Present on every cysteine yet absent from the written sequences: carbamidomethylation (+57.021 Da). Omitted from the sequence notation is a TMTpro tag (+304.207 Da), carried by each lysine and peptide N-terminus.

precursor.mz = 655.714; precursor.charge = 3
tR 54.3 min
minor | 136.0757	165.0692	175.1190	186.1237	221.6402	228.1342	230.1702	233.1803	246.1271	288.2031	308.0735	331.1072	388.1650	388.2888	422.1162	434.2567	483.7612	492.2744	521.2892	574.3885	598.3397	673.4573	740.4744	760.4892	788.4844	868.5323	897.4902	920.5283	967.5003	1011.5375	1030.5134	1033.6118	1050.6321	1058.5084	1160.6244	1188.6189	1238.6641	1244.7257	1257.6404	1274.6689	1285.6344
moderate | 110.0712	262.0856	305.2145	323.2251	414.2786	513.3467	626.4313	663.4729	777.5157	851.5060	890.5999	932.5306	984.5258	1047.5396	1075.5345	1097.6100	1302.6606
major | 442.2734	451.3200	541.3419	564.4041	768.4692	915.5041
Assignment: HVINM(+15.99)CLNVIK
Match confidence: very high
Modified residues: oxidation on M5 | Theoretical neutral mass: 1964.1197 Da | Bond coverage: 9 of 10 | Source protein: COP9 signalosome complex subunit 1 (Gps1, P97834) | Location: 177-187 | Neutral mass: 1964.120 Da
Explained peaks: 110.07 Imm-H, 221.64 b1^2+, 228.13 internal IN, 262.09 internal NM(+15.99), 305.21 tag ion, 308.07 internal M(+15.99)C, 388.17 internal CLN, 414.28 a1, 422.12 internal NM(+15.99)C, 442.27 b1, 451.32 y1, 513.35 a2, 541.34 b2, 564.40 y2, 626.43 a3, 663.47 y3, 740.47 a4, 760.49 y4-NH3, 768.47 b4, 777.52 y4, 851.51 b5-CH4SO, 890.60 y5, 897.49 b5-H2O, 915.50 b5, 1011.54 b6-CH4SO, 1033.61 y6-NH3, 1047.54 a6, 1050.63 y6, 1058.51 b6-NH3, 1075.53 b6, 1160.62 a7, 1188.62 b7, 1238.66 b8-CH4SO, 1274.67 a8, 1285.63 b8-NH3, 1302.66 b8

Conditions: The specimen is from Rattus norvegicus. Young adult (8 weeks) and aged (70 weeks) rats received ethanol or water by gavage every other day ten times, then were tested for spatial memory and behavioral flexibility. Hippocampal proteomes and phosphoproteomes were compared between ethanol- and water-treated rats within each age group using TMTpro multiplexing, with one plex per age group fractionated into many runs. The sample: material: hippocampus; time: aged (70 weeks old at start); tmt mix: ethanol gavage and water gavage rats; fraction: 14. enzyme=trypsin. Source instrument: Q Exactive HF.